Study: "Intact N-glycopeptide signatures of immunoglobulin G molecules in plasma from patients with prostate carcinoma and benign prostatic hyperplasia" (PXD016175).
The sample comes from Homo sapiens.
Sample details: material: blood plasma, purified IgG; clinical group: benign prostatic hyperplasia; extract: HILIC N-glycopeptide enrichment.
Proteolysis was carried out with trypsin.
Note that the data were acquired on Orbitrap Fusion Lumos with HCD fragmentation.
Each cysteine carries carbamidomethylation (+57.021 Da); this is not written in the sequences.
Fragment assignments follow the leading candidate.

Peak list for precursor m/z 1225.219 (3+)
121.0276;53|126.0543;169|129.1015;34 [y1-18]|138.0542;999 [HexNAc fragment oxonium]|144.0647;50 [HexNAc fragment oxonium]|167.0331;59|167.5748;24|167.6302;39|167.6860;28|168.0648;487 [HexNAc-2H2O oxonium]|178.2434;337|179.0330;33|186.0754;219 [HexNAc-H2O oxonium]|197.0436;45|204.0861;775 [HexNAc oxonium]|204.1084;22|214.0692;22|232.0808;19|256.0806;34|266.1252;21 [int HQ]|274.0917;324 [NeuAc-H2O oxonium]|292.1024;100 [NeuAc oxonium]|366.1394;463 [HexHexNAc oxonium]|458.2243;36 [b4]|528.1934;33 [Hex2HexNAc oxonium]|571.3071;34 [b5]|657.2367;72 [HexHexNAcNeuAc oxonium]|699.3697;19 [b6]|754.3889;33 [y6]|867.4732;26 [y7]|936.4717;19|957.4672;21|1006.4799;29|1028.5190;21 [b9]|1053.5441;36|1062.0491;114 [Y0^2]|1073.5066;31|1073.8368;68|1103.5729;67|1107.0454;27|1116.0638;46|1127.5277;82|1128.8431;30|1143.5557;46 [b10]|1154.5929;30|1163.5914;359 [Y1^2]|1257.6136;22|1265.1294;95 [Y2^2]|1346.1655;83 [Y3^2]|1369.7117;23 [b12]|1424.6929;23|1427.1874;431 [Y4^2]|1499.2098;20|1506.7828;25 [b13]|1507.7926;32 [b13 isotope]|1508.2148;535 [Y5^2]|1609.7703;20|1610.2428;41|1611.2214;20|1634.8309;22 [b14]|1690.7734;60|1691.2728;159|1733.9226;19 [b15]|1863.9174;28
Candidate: VDKDLQSLEDILHQVEN[+1548.5448]K selected as M+2 (highly likely)
Formula: C150H247N29O76; Calculated monoisotopic mass: 3670.6354 Da; Matched intensity: 76%; Cleavages seen: 10 of 17; Source protein: Fibrinogen gamma chain (FGG, P02679); Residues: 62-79; Organism: Homo sapiens; Precursor neutral mass: 3672.635 Da (M+2 peak); Order not shown by the fragments: V1-D4, S7-E9, E16-K18